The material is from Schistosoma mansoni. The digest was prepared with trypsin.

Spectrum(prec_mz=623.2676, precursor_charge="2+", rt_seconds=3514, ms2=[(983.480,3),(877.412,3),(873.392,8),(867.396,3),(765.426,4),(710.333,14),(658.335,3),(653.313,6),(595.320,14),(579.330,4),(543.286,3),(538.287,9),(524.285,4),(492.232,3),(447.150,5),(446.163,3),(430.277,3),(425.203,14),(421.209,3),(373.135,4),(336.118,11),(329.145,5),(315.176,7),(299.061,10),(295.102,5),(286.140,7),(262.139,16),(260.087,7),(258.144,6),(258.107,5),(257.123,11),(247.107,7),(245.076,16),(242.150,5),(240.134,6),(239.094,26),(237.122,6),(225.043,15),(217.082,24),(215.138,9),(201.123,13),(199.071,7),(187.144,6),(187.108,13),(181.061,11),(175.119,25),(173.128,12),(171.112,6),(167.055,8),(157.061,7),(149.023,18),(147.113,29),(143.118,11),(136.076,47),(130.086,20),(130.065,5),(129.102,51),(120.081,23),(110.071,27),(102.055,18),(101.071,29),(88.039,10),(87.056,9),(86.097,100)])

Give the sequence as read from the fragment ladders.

The precursor has m/z 623.2676 and charge 2+, which gives a neutral mass of 1244.521 Da.

Reading from the C-terminal end, the y series starts at water plus a proton (19.018):
y1 147.113: +128.095 = K
y2 262.139: +115.026 = D
y3 425.203: +163.064 = Y
y4 538.287: +113.084 = L/I
y5 653.313: +115.026 = D
y6 710.333: +57.020 = G
y7 873.392: +163.059 = Y
From the last y ion up to MH+: 372.14 = an unread stretch

Reading from the N-terminal end, the b series starts at a proton (1.007):
b2 245.076: +244.069 = a gap consistent with D + E, or M(+15.99) + P
b3 373.135: +128.059 = Q

The steps fix {244.069}QYGDLYDK, where a mass stands for residues that they leave open. Any L could be I.

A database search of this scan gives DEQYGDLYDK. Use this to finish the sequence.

244.069 = DE (calculated 244.070)
The whole peptide comes to 1244.520 Da, against 1244.521 measured.

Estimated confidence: 99%
Peak annotations:
86.097 immonium L/I
88.039 a1
101.071 immonium Q
102.055 immonium E
129.102 y1-H2O
130.086 y1-NH3
136.076 immonium Y
147.113 y1
217.082 a2
245.076 b2
262.139 y2
286.140 int(GDL)
336.118 int(YGD)
373.135 b3
425.203 y3
492.232 y8-H2O++
538.287 y4
653.313 y5
710.333 y6
873.392 y7